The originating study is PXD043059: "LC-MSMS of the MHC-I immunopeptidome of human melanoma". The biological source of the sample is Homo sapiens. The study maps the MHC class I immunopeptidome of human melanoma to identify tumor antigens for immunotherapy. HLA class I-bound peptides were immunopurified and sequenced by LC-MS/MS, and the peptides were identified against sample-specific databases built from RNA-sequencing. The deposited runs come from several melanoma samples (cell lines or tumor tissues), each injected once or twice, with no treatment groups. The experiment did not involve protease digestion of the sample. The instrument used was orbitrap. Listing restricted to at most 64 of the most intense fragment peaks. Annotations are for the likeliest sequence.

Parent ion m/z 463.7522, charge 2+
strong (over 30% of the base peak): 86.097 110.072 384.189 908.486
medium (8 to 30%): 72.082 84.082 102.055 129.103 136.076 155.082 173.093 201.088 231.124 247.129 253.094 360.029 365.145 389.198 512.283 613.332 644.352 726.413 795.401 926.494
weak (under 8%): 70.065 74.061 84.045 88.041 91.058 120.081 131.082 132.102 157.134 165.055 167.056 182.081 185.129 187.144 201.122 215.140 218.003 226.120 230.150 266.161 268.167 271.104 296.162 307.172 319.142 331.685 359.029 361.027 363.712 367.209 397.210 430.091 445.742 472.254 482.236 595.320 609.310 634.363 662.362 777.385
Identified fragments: 132.102 y1, 247.129 y2, 384.189 y3, 512.283 y4, 613.332 y5, 307.172 y5^2+, 726.413 y6, 363.712 y6^2+, 201.088 b2, 795.401 b7, 595.320 y5-H2O, 296.162 b3-H2O, 397.210 b4-H2O, 662.362 b6-H2O, 331.685 b6-H2O^2+, 777.385 b7-H2O, 389.198 b7-H2O^2+, 102.055 a1, 173.093 a2, 926.494 parent, 157.134 internal-AL-CO, 185.129 internal-AL, 187.144 internal-LT-CO, 215.140 internal-LT, 230.150 internal-TK, 253.094 internal-HD, 266.161 internal-KH, 367.209 internal-TKH, 482.236 internal-TKHD, 74.061 T immonium, 84.045 E-H2O immonium, 84.082 K-NH3 immonium, 86.097 L/I immonium, 88.041 D immonium, 110.072 H immonium
Proposed peptide: EALTKHDL
Match confidence: 0.99
Also possible: n/a
Mass error: +3.2 ppm; Share of listed intensity explained: 64%; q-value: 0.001; Source protein: Separin (ESPL1, Q14674); Position in protein: 1990-1997; Observed mass: 925.490 Da; Stretches of unproven order: E1-A2